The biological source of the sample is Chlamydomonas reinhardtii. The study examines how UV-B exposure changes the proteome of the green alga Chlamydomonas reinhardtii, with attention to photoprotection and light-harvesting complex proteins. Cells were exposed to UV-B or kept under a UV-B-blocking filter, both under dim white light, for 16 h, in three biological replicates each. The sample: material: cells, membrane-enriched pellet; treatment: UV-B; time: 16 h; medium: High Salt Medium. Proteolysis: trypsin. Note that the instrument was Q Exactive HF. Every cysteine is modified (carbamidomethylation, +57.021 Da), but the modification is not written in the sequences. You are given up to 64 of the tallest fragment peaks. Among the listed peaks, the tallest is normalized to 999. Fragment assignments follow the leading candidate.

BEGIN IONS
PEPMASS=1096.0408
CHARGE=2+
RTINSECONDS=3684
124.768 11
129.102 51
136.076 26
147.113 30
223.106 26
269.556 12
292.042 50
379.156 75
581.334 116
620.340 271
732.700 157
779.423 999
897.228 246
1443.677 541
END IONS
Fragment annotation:
147.113	y1 +K
581.334	y5
779.423	y7 +PT
379.156	b4
620.340	b6 +KL
129.102	y1-H2O
136.076	Imm-Y
Assignment: AGSYKLENFCIEPTSFTVK, probability 0.90
Monoisotopic mass: 2190.0667 Da
Mass error: +0.2 ppm
Matched intensity: 60%
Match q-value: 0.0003
Observed mass: 2190.067 Da
Residues the ladder does not order: A1-Y4, K5-L6, E7-E12, P13-T14, S15-V18